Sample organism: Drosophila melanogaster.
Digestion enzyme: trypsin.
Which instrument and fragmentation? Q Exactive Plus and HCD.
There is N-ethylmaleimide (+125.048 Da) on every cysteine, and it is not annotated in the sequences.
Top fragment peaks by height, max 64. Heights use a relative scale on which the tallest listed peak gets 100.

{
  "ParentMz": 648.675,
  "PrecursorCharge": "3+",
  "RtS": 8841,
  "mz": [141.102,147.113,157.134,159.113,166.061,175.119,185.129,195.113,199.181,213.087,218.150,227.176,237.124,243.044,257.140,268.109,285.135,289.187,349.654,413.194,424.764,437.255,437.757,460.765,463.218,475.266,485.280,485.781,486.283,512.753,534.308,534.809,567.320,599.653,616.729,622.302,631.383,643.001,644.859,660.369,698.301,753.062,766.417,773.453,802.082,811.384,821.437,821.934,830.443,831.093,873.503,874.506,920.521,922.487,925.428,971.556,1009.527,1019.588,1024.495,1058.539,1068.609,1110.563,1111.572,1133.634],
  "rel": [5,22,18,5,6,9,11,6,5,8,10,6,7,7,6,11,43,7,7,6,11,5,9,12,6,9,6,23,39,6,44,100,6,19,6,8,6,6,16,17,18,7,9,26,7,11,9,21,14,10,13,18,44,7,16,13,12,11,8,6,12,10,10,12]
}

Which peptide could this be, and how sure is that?
FHQNNGLNVFIDRLEK
Confidence in the match: confident, 99%
Also possible: none

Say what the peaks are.
147.11: y1+ | 257.14: a2+ | 285.14: b2+ | 349.65: b6++ | 413.19: b3+ | 460.77: y7++ | 463.22: b8++ | 512.75: b9++ | 567.32: y9++ | 599.65: y15+++ | 643.00: precursor-NH3+++ | 660.37: y5+ | 698.30: b6+ | 766.42: y13++ | 773.45: y6+ | 811.38: b7+ | 821.44: y14-H2O++ | 821.93: y14-NH3++ | 830.44: y14++ | 920.52: y7+ | 925.43: b8+ | 1019.59: y8+ | 1024.50: b9+ | 1133.63: y9+